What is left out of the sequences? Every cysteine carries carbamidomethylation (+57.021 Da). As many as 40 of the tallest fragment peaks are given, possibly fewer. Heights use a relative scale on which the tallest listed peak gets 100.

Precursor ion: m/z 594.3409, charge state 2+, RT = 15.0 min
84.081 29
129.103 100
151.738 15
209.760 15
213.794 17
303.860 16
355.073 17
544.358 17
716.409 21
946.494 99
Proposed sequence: KITEGDKLAGR
Certainty: 0.90
Intensity explained: 48%
Bond coverage: 3 of 10
Neutral mass: 1186.667 Da
Peak annotations:
84.081 29 immonium K-NH3
129.103 100 none
151.738 15 none
209.760 15 none
213.794 17 none
303.860 16 none
355.073 17 none
544.358 17 y(5)
716.409 21 y(7)
946.494 99 y(9)

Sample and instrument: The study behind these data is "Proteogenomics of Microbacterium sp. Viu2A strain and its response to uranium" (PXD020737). The sample derives from Microbacterium sp. Experimental condition: strain: Viu2A. The proteins had been digested by trypsin. Mass spectrometer: Q Exactive HF.